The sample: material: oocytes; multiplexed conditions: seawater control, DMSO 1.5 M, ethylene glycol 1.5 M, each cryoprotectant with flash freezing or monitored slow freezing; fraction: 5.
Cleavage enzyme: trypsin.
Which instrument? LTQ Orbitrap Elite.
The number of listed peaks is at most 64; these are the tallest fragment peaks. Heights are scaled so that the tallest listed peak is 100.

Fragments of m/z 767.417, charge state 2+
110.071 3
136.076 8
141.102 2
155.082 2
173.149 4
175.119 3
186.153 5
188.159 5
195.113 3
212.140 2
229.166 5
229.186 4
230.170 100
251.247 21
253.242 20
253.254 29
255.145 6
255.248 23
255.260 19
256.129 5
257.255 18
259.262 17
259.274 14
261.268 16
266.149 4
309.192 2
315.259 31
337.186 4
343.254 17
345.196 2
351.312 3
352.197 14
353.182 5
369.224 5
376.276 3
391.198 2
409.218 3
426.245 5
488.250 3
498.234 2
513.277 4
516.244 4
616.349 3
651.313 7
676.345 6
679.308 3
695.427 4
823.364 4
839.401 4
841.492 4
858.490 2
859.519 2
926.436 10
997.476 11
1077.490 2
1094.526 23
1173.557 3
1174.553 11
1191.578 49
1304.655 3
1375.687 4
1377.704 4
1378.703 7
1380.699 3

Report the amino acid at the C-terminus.
Arginine, written R.

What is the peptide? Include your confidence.
[TMT6plex]-LPPASYYSGPPR (99%)

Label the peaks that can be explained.
whole tag: 230.170
y11: 1191.578
a1: 315.259
y10: 1094.526
b1: 343.254
y3-NH3: 352.197
y9: 997.476
y11-NH3: 1174.553
y8: 926.436
Y immonium: 136.076
y2-NH3: 255.145
y6: 676.345
y3: 369.224
internal-PAS: 256.129
internal-PPAS: 353.182
y4: 426.245
internal-PPA: 266.149
b5: 695.427
internal-PPASY: 516.244
y7: 839.401
y5: 513.277
internal-PPASYY: 679.308
y11-H2O: 1173.557
y1: 175.119
y4-NH3: 409.218
b6: 858.490
y10-NH3: 1077.490

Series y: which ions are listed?
y1, y3, y4, y5, y6, y7, y8, y9, y10 and y11.

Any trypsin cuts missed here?
No.

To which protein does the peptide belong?
Uncharacterized protein (MGAL_10B001953, A0A8B6EIM3), residues 252 to 263.

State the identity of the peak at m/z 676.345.
The signal at m/z 676.345 corresponds to y6, namely the last 6 residues (YSGPPR), charge 1+.